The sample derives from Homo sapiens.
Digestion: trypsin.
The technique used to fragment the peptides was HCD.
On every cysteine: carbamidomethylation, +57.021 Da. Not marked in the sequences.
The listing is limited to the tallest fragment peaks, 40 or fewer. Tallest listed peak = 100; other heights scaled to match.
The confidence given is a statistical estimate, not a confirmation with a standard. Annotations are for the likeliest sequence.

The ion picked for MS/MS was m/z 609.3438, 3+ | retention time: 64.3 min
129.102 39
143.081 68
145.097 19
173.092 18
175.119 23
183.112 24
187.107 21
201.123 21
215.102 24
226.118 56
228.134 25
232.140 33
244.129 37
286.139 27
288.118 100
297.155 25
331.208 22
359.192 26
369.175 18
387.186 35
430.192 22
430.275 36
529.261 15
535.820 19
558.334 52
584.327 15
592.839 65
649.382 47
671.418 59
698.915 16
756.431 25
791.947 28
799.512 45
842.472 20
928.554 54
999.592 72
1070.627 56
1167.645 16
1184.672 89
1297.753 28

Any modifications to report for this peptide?
Yes, it carries carbamylation on the N-terminus.

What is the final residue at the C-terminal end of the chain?
Arginine (R).

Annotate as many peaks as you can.
y1 = 175.119; y2 = 232.140; y3 = 331.208; y4 = 430.275; y5 = 558.334; y6 = 671.418; y7 = 799.512; y8 = 928.554; y9 = 999.592; y10 = 1070.627; y10++ = 535.820; y11 = 1184.672; y11++ = 592.839; y12 = 1297.753; y12++ = 649.382; y13++ = 698.915; y14++ = 756.431; y15++ = 791.947; y16++ = 842.472; b1 = 143.081; b2 = 244.129; b4 = 430.192; b5 = 529.261; y11-NH3 = 1167.645; y11-NH3++ = 584.327; b2-H2O = 226.118; b3-H2O = 297.155; internal-TA-CO = 145.097; internal-TA = 173.092; internal-DV-CO = 187.107; internal-DV = 215.102; internal-IN = 228.134; internal-ADV = 286.139; internal-TAD = 288.118; internal-TADV = 387.186

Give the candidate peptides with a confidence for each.
[Carbamyl]-VTADVINAAEKLQVVGR
Confidence: secure, 99%

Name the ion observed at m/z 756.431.
The ion y14++ gives the peak at m/z 756.431; it corresponds to the last 14 residues (DVINAAEKLQVVGR), charge 2+.

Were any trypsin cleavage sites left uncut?
Yes, 1: after K11.

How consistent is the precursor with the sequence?
The theoretical m/z is 609.3425, which gives an error of +2.1 ppm.